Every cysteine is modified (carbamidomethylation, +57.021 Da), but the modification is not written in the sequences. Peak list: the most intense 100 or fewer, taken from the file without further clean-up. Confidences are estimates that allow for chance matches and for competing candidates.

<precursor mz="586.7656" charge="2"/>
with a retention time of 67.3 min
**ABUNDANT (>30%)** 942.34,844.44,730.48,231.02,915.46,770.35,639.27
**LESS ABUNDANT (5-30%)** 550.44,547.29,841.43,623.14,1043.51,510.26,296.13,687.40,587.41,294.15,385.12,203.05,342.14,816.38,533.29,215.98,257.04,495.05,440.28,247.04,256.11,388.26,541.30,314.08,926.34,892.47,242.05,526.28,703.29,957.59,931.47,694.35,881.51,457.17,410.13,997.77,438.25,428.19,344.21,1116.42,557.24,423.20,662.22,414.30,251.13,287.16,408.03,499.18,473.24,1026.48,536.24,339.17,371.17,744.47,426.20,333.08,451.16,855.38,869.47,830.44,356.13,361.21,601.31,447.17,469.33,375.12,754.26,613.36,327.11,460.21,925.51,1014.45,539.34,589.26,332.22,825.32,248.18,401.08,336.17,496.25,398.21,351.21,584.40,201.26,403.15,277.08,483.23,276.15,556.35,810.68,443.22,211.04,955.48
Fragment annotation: 294.15 [y(2) +FK]; 423.20 [y(3) +E]; 510.26 [y(4) +S]; 639.27 [y(5) +E]; 770.35 [y(6) +M]; 841.43 [y(7) +A]; 942.34 [y(8) +T]; 536.24 [y(9)^2 +E]; 231.02 [b(2) +TE]; 332.22 [b(3) +T]; 403.15 [b(4) +A]; 1026.48 [b(9)]; 276.15 [y(2)-18]; 277.08 [y(2)-17]; 314.08 [b(3)-18]; 385.12 [b(4)-18]; 203.05 [a(2)]; 375.12 [a(4)]
ID: TETAMESEFK
Match confidence: very high
Chemical formula: C49H77N11O20S; Monoisotopic mass: 1171.5067 Da; Error: +8.5 ppm; Matched intensity: 29%; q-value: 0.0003

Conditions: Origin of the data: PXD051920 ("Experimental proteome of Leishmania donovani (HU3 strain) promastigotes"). This sample is of Leishmania donovani origin. Sample details: strain: HU3; material: promastigote cells; time: mid-logarithmic growth phase; medium: RPMI with 10% fetal bovine serum and hemin. The digestion used trypsin. Spectrometer: LTQ Orbitrap Velos. Fragments were measured at unit resolution, so match them within 0.5 m/z.